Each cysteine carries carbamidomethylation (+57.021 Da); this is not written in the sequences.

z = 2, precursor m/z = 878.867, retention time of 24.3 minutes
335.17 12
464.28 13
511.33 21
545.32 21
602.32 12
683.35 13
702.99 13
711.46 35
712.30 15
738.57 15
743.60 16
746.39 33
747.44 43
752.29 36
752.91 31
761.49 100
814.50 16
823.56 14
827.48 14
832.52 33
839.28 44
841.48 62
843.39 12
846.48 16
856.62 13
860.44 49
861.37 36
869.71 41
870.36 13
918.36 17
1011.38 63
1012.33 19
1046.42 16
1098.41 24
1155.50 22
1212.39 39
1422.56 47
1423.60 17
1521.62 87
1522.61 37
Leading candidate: YGKDSCQGDSGGPLVCG (prob. 99%)
Modifications: only the fixed ones | Theoretical neutral mass: 1755.7192 Da | Intensity explained: 71% | Backbone bonds with an ion: 11 of 16 | Residues the ladder does not order: Y1-D4, S5-C6, P13-L14
Peak labels:
m/z 761.49: b(15)^2
m/z 1521.62: b(15)
m/z 1011.38: b(9)
m/z 841.48: b(16)^2
m/z 1422.56: b(14)
m/z 839.28: b(7)
m/z 869.71: parent-H2O^2
m/z 1212.39: b(12)
m/z 1522.61: b(15) isotope
m/z 861.37: y(9)
m/z 711.46: b(6)
m/z 746.39: y(8)
m/z 1098.41: b(10)
m/z 1155.50: b(11)
m/z 545.32: y(5)
m/z 1012.33: b(9) isotope
m/z 1423.60: b(14) isotope
m/z 918.36: y(10)
m/z 1046.42: y(11)
m/z 712.30: b(6) isotope
m/z 464.28: b(4)
m/z 683.35: a(6)
m/z 335.17: y(3)
m/z 602.32: y(6)
m/z 843.39: y(9)-H2O

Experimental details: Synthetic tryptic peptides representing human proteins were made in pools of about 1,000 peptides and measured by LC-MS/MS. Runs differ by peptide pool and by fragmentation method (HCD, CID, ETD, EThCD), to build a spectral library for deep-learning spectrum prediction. Synthetic tryptic peptide pools, 1 h LC gradient, Orbitrap Fusion Lumos, DDA with HCD, ion trap CID, ETD fragmentation methods. Conditions of this sample: run type: standard; material: synthetic tryptic peptide pool. These are CID spectra. Fragment m/z values are accurate only to about 0.5. The sample consists of synthetic peptides.